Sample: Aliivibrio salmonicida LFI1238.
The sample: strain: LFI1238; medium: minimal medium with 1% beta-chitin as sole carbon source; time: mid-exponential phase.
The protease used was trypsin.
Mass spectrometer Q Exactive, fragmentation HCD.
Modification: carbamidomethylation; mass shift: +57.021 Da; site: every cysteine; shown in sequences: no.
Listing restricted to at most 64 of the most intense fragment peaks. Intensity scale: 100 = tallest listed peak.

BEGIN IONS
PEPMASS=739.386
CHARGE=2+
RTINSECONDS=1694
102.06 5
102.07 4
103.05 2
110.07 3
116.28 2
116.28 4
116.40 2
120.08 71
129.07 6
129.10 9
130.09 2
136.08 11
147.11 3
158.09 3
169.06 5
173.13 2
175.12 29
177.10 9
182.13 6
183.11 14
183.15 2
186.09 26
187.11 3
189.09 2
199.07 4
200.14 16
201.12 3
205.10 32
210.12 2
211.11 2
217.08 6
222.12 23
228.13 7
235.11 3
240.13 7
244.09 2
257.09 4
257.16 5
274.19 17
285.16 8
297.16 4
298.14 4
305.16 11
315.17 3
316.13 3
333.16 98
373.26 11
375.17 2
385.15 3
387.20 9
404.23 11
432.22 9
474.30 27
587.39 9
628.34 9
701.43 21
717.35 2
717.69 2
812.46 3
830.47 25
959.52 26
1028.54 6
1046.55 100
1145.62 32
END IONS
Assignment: FGQVSEENITVVR
Chance of being right: 99%
Modified residues: none | Molecular formula: C64H104N18O22 | Calculated monoisotopic mass: 1476.7573 Da | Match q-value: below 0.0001 | Source protein: 6,7-dimethyl-8-ribityllumazine synthase (ribH, B6EI99) | Protein positions: 41-53 | Species: Aliivibrio salmonicida | Neutral mass: 1476.757 Da | Stretches of unproven order: F1-G2
Ion assignments: y9 1046.55 | b3 333.16 | Imm-F 120.08 | b2 205.10 | y10 1145.62 | y1 175.12 | y4 474.30 | y8 959.52 | internal-GQ 186.09 | y7 830.47 | y6 701.43 | y2 274.19 | internal-QV-CO 200.14 | internal-TV-H2O 183.11 | a3 305.16 | y3 373.26 | a4 404.23 | a2 177.10 | y11-H2O²⁺ 628.34 | b4 432.22 | y5 587.39 | internal-GQV 285.16 | internal-QV 228.13 | internal-SE 217.08 | y9-H2O 1028.54 | y2-NH3 257.16 | Imm-E 102.06 | internal-QVS-H2O 297.16 | internal-SE-H2O 199.07 | y1-NH3 158.09 | internal-VS 187.11 | internal-TV 201.12 | y7-H2O 812.46 | internal-QVS 315.17 | b3-NH3 316.13 | internal-EN 244.09 | internal-TV-CO 173.13 | internal-SE-CO 189.09